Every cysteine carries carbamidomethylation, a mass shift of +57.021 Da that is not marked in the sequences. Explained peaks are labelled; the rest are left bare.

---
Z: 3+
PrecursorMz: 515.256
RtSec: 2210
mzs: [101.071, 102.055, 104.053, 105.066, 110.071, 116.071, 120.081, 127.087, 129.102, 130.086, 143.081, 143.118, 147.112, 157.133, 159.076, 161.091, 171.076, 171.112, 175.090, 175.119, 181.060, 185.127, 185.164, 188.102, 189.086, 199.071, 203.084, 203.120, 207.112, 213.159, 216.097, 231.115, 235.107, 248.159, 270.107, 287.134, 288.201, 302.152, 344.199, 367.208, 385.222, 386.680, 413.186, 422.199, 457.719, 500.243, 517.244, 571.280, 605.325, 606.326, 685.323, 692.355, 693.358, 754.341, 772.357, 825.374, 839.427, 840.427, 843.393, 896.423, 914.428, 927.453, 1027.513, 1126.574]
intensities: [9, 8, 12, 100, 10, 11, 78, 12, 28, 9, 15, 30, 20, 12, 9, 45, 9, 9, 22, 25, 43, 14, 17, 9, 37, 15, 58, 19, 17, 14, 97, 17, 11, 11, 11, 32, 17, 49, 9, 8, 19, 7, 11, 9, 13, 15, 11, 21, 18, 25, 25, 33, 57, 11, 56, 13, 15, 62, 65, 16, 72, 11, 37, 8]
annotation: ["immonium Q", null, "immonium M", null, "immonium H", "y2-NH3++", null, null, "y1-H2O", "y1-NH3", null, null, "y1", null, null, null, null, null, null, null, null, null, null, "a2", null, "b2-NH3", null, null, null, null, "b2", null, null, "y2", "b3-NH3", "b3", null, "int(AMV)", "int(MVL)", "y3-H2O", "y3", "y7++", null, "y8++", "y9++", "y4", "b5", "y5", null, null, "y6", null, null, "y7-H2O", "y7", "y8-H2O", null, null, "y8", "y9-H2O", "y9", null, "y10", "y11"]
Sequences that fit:
1) SQAMVLAASNADHTK (prob. 0.99)
PTMs: none | Chemical formula: C63H106N20O23S | Matched intensity: 46% | Bond coverage: 13 of 14 | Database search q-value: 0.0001 | Order taken from the database: S1-Q2

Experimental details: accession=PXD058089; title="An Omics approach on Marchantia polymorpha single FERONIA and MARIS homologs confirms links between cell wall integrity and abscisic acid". Sample from Marchantia polymorpha. The sample: run type: fraction series; material: thallus with rhizoids; pooled conditions: Tak-1, Tak-2, Mpfer-1, Mpmri-1; extract: strong cation exchange fractionation; fraction: SCX fraction 7. The protease here was trypsin. Which instrument and fragmentation? Q Exactive Plus and HCD.